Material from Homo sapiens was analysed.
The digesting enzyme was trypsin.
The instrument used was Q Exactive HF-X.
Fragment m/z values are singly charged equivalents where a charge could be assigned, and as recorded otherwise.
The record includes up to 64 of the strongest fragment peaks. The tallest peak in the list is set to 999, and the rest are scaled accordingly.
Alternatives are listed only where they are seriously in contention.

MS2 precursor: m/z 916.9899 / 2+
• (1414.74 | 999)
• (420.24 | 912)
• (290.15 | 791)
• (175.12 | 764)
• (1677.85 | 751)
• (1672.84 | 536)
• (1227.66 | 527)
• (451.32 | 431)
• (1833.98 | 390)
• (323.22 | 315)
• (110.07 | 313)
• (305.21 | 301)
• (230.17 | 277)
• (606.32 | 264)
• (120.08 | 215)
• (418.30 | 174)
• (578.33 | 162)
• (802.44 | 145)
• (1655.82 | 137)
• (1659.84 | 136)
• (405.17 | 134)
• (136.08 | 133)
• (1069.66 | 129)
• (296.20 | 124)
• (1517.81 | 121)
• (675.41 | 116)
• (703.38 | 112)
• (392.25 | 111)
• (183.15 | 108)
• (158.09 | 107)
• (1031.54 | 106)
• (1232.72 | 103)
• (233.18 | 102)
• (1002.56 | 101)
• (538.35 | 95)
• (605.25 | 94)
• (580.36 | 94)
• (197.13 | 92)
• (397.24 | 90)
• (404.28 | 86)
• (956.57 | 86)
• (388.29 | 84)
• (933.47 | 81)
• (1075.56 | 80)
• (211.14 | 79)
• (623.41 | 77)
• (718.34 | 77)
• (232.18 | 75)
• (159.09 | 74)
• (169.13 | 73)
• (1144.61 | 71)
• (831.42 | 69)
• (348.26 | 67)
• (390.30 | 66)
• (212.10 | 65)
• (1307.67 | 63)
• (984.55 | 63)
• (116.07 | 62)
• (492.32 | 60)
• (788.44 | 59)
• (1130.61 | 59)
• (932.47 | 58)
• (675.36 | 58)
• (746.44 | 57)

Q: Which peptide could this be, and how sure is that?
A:
- (+304.21)-DWPVVTLIAEDDR	firm

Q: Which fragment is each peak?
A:
mz,ion
175.12,y1
290.15,y2
405.17,y3
605.25,y5
718.34,y6
831.42,y7
932.47,y8
1031.54,y9
1130.61,y10
1227.66,y11
420.24,b1
606.32,b2
703.38,b3
802.44,b4
1002.56,b6
158.09,y1-NH3
984.55,b6-H2O
392.25,a1
578.33,a2
296.20,PVV internal
397.24,PVVT internal
623.41,PVVTLI internal
159.09,Imm-W
305.21,tag ion

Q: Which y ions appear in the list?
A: y1, y2, y3, y5, y6, y7, y8, y9, y10 and y11.

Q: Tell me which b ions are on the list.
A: b1, b2, b3, b4 and b6.

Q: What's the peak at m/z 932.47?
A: mz=932.47; ion=y8; description=the last 8 residues (TLIAEDDR), charge 1+